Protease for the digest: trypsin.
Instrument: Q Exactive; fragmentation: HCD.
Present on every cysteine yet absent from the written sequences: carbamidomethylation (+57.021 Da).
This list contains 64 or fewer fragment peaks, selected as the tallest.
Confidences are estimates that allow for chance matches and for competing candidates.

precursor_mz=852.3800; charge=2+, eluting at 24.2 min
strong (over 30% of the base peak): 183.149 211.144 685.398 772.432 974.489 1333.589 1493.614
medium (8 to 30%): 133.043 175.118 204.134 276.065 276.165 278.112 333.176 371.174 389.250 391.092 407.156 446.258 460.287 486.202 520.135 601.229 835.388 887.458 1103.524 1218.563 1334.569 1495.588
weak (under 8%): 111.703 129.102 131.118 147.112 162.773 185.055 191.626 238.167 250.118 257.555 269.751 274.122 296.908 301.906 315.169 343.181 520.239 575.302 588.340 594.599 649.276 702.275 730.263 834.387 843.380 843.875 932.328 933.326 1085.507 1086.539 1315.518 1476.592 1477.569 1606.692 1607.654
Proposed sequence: PLCDDESDSPQAITR (confidence 99%)
Modified residues: only the fixed ones; Formula: C68H110N20O29S; Calculated mass: 1702.7468 Da; Precursor mass error: -0.8 ppm; Share of listed intensity explained: 79%; Backbone bonds with an ion: 14 of 14; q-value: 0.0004
Explained peaks:
183.149  a2
772.432  y7
974.489  y9
1493.614  y13
685.398  y6
211.144  b2
1333.589  y12
1103.524  y10
1218.563  y11
276.165  y2
391.092  internal CDD
371.174  b3
486.202  b4
389.250  y3
601.229  b5
887.458  y8
133.043  imm. C(cam)
460.287  y4
175.118  y1
276.065  internal CD
520.135  internal CDDE
274.122  internal LC
1085.507  y10-H2O
1606.692  y14
730.263  b6
1476.592  y13-NH3
843.875  prec-NH3++
933.326  b8 isotope
932.328  b8
343.181  a3
702.275  a6
588.340  y5
1315.518  b12
843.380  prec-H2O++